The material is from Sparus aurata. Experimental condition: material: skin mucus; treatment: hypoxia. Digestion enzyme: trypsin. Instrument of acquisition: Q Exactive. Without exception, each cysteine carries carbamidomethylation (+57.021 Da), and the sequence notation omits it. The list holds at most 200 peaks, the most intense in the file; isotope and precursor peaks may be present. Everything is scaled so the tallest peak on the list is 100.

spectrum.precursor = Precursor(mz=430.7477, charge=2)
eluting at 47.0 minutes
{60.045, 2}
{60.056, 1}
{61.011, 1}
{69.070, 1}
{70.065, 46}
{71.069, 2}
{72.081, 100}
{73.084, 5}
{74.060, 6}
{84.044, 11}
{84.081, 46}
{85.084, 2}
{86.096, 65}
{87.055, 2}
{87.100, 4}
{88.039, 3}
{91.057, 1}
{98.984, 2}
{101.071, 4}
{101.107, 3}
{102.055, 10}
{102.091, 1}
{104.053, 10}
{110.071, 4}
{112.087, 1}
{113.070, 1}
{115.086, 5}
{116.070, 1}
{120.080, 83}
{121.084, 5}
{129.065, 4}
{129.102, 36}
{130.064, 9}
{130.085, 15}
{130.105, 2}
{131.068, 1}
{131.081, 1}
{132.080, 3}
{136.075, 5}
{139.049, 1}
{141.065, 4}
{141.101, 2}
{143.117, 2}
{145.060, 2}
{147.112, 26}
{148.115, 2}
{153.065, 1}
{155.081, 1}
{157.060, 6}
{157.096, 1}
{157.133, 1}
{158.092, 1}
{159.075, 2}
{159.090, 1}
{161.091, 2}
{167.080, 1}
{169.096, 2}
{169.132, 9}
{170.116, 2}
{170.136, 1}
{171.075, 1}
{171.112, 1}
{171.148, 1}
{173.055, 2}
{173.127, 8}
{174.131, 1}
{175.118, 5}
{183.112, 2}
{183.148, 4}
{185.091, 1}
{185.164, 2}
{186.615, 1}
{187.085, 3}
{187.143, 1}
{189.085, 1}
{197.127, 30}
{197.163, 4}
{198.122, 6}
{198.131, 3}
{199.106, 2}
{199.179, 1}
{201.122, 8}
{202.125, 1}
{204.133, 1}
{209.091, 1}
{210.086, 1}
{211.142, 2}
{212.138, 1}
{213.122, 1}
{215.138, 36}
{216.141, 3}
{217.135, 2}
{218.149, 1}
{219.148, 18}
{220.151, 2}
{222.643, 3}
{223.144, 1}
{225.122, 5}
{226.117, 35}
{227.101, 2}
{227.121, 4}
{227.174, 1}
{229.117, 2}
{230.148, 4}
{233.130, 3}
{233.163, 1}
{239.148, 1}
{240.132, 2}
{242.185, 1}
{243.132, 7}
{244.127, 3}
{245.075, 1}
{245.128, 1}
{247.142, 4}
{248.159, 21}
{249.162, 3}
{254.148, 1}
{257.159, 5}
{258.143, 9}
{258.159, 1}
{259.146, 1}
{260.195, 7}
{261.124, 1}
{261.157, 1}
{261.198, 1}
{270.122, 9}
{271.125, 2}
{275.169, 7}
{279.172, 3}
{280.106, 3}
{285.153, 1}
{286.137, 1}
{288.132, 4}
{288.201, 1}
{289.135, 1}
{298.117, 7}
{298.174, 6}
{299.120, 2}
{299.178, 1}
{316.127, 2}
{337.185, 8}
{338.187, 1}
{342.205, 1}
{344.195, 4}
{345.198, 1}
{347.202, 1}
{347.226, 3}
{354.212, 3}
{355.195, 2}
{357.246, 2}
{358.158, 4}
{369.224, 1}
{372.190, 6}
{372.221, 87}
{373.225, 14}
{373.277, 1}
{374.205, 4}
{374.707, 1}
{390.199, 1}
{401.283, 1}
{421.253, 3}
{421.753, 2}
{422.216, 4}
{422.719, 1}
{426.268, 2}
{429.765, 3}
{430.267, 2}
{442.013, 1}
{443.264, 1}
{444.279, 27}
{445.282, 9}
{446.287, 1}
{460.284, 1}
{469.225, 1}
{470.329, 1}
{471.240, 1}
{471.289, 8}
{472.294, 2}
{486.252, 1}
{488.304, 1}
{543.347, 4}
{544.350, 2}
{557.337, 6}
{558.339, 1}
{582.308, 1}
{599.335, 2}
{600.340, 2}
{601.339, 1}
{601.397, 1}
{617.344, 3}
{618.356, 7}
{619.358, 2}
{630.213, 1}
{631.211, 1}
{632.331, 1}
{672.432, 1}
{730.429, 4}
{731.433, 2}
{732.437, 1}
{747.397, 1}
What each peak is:
mz,ion
147.112,y1 +K
275.169,y2 +Q
372.221,y3 +P
471.289,y4 +V
618.356,y5 +F
243.132,b2 +EL
390.199,b3 +F
129.102,y1-H2O
130.085,y1-NH3
257.159,y2-H2O
258.143,y2-NH3
354.212,y3-H2O
355.195,y3-NH3
225.122,b2-H2O
372.190,b3-H2O
102.055,a1
215.138,a2
169.132,int(VP-CO)
197.127,int(VP)
198.122,int(PQ-CO)
219.148,int(FV-CO)
226.117,int(PQ)
233.163,int(LF-CO)
247.142,int(FV)
261.157,int(LF)
344.195,int(FVP)
70.065,imm. P
72.081,imm. V
84.044,imm. E-H2O
84.081,imm. K-NH3
86.096,imm. L/I
101.071,imm. Q
101.107,imm. K
120.080,imm. F
71.069,imm. P isotope
73.084,imm. V isotope
85.084,imm. K-NH3 isotope
87.100,imm. L/I isotope
121.084,imm. F isotope
130.105,y1-H2O isotope
148.115,y1 isotope
170.136,int(VP-CO) isotope
198.131,int(VP) isotope
216.141,a2 isotope
220.151,int(FV-CO) isotope
227.121,int(PQ) isotope
259.146,y2-NH3 isotope
345.198,int(FVP) isotope
373.225,y3 isotope
472.294,y4 isotope
619.358,y5 isotope
Best candidate: ELFVPQK (very strong)
Formula: C41H65N9O11 | Calculated monoisotopic mass: 859.4804 Da | Error: +0.6 ppm | Source protein: Cysteine--tRNA ligase, cytoplasmic (CARS1, A0A671X7Q2) | Location: 127-133 | Measured neutral mass: 859.481 Da | Stretches of unproven order: E1-L2
Apparently also in the isolation window: KIEDLLK/2 at m/z 429.77, with b2 242.185, y2 260.195, y3 373.277, b4 486.252, y4 488.304, b5 599.335, y5 617.344, y6 730.429